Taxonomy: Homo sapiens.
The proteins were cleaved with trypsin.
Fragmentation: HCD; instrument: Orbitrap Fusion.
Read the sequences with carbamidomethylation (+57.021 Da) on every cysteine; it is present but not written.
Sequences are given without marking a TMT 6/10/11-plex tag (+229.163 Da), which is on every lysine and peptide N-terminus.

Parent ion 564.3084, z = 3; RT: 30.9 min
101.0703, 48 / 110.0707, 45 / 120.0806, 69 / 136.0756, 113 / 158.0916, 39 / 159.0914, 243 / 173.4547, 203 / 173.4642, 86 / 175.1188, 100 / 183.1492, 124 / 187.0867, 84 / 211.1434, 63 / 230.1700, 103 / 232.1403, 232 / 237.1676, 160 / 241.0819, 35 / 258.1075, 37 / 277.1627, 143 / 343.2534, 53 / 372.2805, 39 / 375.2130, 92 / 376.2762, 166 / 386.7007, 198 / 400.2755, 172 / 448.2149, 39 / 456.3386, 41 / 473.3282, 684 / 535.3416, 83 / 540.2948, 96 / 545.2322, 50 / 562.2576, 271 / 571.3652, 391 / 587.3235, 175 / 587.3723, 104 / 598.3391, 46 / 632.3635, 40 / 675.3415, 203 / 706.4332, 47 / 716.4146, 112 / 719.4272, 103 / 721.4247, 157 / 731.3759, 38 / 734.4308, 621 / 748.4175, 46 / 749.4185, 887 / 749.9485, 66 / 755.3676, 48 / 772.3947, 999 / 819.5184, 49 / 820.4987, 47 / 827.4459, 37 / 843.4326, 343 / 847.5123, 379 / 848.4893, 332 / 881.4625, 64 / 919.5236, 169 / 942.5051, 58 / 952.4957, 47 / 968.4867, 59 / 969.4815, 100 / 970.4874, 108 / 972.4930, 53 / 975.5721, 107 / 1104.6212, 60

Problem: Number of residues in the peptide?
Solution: Residue count: 13.

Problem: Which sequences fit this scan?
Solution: GLYWVAPLNTDGR
Confidence: 98%

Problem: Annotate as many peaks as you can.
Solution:
175.1188,y1
232.1403,y2
448.2149,y4
562.2576,y5
675.3415,y6
772.3947,y7
386.7007,y7++
843.4326,y8
942.5051,y9
400.2755,b2
749.4185,b4
848.4893,b5
919.5236,b6
158.0916,y1-NH3
545.2322,y5-NH3
755.3676,y7-NH3
372.2805,a2
535.3416,a3
721.4247,a4
183.1492,internal-PL-CO
211.1434,internal-PL
136.0756,immonium Y
159.0914,immonium W
230.1700,cleaved tag

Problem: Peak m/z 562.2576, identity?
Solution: m/z 562.2576 represents y5, namely the last 5 residues (NTDGR), charge 1+.

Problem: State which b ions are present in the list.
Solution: b2, b4, b5 and b6.

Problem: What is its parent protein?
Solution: Olfactomedin-4 (OLFM4, Q6UX06), residues 286 to 298.